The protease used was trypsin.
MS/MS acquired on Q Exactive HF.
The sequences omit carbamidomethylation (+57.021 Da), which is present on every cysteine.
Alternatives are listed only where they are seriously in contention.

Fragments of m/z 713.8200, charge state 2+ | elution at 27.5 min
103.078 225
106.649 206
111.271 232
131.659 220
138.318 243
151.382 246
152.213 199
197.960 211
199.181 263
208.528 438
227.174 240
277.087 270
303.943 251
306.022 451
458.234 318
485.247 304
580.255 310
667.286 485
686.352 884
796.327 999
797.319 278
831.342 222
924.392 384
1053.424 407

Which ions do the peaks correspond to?
y5 = 580.255, y6 +S = 667.286, y7 +E = 796.327, y8 +Q = 924.392, y9 +E = 1053.424, b2 +LL = 227.174, b4-H2O = 485.247, a2 = 199.181, M[Oxidation]E internal = 277.087

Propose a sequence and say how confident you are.
  LLM[Oxidation]EQESSACSR: 0.99

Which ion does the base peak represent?
The ion at m/z 796.327 is y7, corresponding to the last 7 residues (ESSACSR), charge 1+.

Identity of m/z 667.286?
m/z 667.286 is identified as y6, representing the last 6 residues (SSACSR), charge 1+.

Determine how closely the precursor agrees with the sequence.
Expected m/z 713.8187; deviation +1.8 ppm.

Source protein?
Peroxisomal membrane protein 11B (PEX11B, O96011), residues 144 to 155.